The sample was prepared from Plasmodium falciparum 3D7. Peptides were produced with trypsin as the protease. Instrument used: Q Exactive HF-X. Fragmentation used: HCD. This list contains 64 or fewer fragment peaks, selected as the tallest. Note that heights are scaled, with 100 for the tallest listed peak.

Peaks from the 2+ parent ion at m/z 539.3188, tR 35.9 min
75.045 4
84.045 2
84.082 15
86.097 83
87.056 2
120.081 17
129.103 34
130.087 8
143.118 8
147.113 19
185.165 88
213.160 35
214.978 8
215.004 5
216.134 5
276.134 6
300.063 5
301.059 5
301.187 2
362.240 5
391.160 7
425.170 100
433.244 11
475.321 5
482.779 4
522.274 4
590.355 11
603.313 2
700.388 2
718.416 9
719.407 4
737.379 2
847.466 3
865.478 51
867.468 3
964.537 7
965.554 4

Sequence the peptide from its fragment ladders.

The neutral mass of the precursor (m/z 539.3188, 2+) is 1076.623 Da.

y series, read from the C-terminus, starting from water plus a proton (19.018):
y1 147.113: +128.095 = K
y3 362.240: +215.127 = a gap consistent with K + S
y4 475.321: +113.081 = L/I
y5 590.355: +115.034 = D
y6 718.416: +128.061 = Q
y7 865.478: +147.062 = F
y8 964.537: +99.059 = V
Last y -> MH+ (whole peptide): 113.09 = L/I

b series read N-terminus first; origin at a proton (1.007):
b2 213.160: +212.153 = a gap consistent with L/I + V
b(n) 603.313: +390.153 = an unassigned stretch

These singly charged ions give only part of the sequence: LVFQDL[gap 215.127]K. Leu and Ile weigh the same, so both are written L.

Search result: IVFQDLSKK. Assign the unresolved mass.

SK weighs 215.127, for the gap of 215.127.
Calculated mass 1076.623 Da; observed 1076.623 Da.

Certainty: 99%
Matched peaks: Imm-Q-NH3 at 84.045, Imm-K-NH3 at 84.082, Imm-L/I at 86.097, Imm-F at 120.081, y1-H2O at 129.103, y1-NH3 at 130.087, y1 at 147.113, a2 at 185.165, b2 at 213.160, internal SK at 216.134, internal FQ at 276.134, y3 at 362.240, internal FQD at 391.160, y7^2+ at 433.244, y4 at 475.321, y8^2+ at 482.779, y5 at 590.355, b5 at 603.313, y6-H2O at 700.388, y6 at 718.416, y7-H2O at 847.466, y7 at 865.478, y8 at 964.537